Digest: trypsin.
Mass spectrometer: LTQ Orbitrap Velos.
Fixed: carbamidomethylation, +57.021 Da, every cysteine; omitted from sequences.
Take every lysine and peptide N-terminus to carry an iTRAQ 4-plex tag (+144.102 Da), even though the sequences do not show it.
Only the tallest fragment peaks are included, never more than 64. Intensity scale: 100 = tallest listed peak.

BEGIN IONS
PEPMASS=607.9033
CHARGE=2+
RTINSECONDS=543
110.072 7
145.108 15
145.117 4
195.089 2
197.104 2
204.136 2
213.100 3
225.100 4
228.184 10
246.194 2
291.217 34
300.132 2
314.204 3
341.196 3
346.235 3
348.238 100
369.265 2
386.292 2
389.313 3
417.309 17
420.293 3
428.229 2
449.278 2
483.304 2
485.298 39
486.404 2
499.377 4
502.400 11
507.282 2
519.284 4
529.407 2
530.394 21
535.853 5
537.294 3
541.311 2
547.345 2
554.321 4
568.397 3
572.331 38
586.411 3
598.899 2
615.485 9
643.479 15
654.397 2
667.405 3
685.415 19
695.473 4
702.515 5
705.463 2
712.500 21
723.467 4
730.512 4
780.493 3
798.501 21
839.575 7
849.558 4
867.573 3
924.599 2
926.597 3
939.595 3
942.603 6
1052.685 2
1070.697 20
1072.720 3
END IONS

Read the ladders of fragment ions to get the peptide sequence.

Precursor m/z = 607.9033, charge = 2+, neutral mass = 1213.792 Da.

y series, C-terminal end first, starting from the mass of water plus a proton (19.018):
y1 291.217: +272.199 = K(+144.10)
y2 348.238: +57.021 = G
y3 485.298: +137.060 = H
y4 572.331: +87.033 = S
y5 685.415: +113.084 = L/I
y6 798.501: +113.086 = L/I
Between the last y ion and the whole peptide (MH+): 416.30 = K(+144.10) with the terminal +144.10

b series, read from the N-terminus, starting from a proton (1.007):
b1 417.309: +416.302 = K(+144.10) with the terminal +144.10
b2 530.394: +113.085 = L/I
b3 643.479: +113.085 = L/I
b4 730.512: +87.033 = S
b5 867.573: +137.061 = H
b6 924.599: +57.026 = G
Mass difference, last b ion to MH+ minus H2O: 272.19 = K(+144.10)

The sequence assigned to this spectrum is KLLSHGK, and its computed mass is 1213.787 Da. The ladders do not distinguish L from I.

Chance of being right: 0.99
Ions assigned:
291.217	y1
348.238	y2
485.298	y3
572.331	y4
685.415	y5
798.501	y6
417.309	b1
530.394	b2
643.479	b3
730.512	b4
867.573	b5
924.599	b6
554.321	y4-H2O
667.405	y5-H2O
780.493	y6-H2O
712.500	b4-H2O
849.558	b5-H2O
389.313	a1
502.400	a2
615.485	a3
702.515	a4
839.575	a5
598.899	precursor-H2O^2
195.089	internal-HG
197.104	internal-SH-CO
225.100	internal-SH
110.072	imm. H